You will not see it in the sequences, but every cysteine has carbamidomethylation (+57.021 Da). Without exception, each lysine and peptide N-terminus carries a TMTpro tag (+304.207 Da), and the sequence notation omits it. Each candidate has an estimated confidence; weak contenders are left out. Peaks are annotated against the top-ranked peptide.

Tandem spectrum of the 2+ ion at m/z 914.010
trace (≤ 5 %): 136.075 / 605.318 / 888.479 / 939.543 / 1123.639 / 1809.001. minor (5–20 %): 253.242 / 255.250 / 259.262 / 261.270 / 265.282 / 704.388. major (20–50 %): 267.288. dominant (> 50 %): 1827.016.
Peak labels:
939.543: y5+
1123.639: y7+ +PS
605.318: b3+ +AND
704.388: b4+ +V
888.479: b6+ +PS
1827.016: precursor+
136.075: immonium Y
Candidate: ANDVPSPYEVK
P(correct): 0.90
Mods: only the fixed ones
Chemical formula: C70[13C]14H133N15[15N]4O25
Calculated monoisotopic mass: 1826.0071 Da
Matched intensity: 51%
Cleavages seen: 3 of 10
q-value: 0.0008
Measured neutral mass: 1826.005 Da
Cleavage: one end was not made by the enzyme

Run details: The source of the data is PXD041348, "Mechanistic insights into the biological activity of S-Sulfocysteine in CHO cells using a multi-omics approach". Derived from Cricetulus griseus. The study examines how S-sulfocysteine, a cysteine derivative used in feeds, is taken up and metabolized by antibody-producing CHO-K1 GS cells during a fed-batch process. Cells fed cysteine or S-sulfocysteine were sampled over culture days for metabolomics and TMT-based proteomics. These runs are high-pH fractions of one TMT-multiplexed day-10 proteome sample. Experimental condition: run type: fraction series; strain: CHO-K1 GS; material: cells; extract: tryptic peptides, high pH reversed-phase fraction; fraction: fraction 2. The digestion used trypsin. For these measurements the instrument was timsTOF Pro.